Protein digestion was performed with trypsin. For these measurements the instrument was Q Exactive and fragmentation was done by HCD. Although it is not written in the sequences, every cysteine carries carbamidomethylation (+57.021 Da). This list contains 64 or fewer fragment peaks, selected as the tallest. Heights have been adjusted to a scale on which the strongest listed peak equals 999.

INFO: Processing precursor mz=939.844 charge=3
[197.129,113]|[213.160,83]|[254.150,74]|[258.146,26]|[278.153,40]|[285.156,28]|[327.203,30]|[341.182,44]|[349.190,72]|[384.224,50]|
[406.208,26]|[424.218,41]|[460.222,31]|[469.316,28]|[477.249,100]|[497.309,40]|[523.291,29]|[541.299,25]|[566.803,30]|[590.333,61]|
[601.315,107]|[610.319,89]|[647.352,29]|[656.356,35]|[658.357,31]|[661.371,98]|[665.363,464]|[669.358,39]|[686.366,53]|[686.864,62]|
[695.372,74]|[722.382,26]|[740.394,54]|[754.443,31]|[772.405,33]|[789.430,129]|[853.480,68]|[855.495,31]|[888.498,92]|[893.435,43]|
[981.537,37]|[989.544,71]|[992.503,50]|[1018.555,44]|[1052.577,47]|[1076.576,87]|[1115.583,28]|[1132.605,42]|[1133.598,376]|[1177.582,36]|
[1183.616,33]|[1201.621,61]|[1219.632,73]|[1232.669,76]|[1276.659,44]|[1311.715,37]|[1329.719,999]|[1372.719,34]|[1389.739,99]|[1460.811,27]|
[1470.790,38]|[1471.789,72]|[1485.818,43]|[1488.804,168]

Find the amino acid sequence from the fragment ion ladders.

A precursor at m/z 939.844 with charge 3+ means a neutral mass of 2816.510 Da.

y ladder, read from the C-terminal end, beginning with water plus a proton (19.018):
y2 278.153: +259.135 = a gap that could be K + M
y3 349.190: +71.037 = A
y4 477.249: +128.059 = Q
y5 590.333: +113.084 = L/I
y6 661.371: +71.038 = A
y7 789.430: +128.059 = Q
y8 888.498: +99.068 = V
y9 989.544: +101.046 = T
y10 1076.576: +87.032 = S
y11 1133.598: +57.022 = G
y12 1232.669: +99.071 = V
y13 1329.719: +97.050 = P
y? 1485.818: +156.099 = a gap that could be R, or G + V
Intact peptide (MH+) less the final y ion: 1331.70 = a stretch of undetermined residues

b series read N-terminus first; origin at a proton (1.007):
b2 213.160: +212.153 = a gap that could be L/I + V
b3 327.203: +114.043 = N
b4 384.224: +57.021 = G
b5 497.309: +113.085 = L/I
b7 754.443: +257.134 = a gap that could be A + W, or E + K, or R + T
b8 855.495: +101.052 = T
b9 1018.555: +163.060 = Y
b10 1132.605: +114.050 = N
b11 1219.632: +87.027 = S
b13 1389.739: +170.107 = a gap that could be A + V, or G + L/I
b14 1488.804: +99.065 = V

b 1219.632 plus y 1485.818 differs from the neutral mass plus two protons by 113.07 = L/I
b 1389.739 plus y 1485.818 differs from the neutral mass plus two protons by 57.03 = G

What the steps support is <212.153>NGL<257.134>TYNSLGVPVGSTVQALQA<259.135>; they leave the rest open. L stands for leucine or isoleucine, which have the same mass.

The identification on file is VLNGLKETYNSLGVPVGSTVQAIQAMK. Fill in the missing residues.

212.153: VL, 212.152 by calculation
257.134: KE, 257.138 by calculation
259.135: MK, 259.135 by calculation
Total: 2816.511 Da calculated, 2816.510 Da from the precursor.

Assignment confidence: high
Peak identities:
278.153	y2
349.190	y3
477.249	y4
590.333	y5
661.371	y6
789.430	y7
888.498	y8
989.544	y9
1076.576	y10
1133.598	y11
1232.669	y12
1329.719	y13
665.363	y13²⁺
1485.818	y15
213.160	b2
327.203	b3
384.224	b4
497.309	b5
754.443	b7
855.495	b8
1018.555	b9
1132.605	b10
566.803	b10²⁺
1219.632	b11
610.319	b11²⁺
1389.739	b13
695.372	b13²⁺
1488.804	b14
460.222	y4-NH3
772.405	y7-NH3
1311.715	y13-H2O
656.356	y13-H2O²⁺
1115.583	b10-NH3
1201.621	b11-H2O
601.315	b11-H2O²⁺
1372.719	b13-NH3
686.366	b13-H2O²⁺
686.864	b13-NH3²⁺
1470.790	b14-H2O
1471.789	b14-NH3
469.316	a5
1460.811	a14
197.129	internal VP
254.150	internal GVP
258.146	internal KE
285.156	internal LNG
341.182	internal PVGS
541.299	internal PVGSTV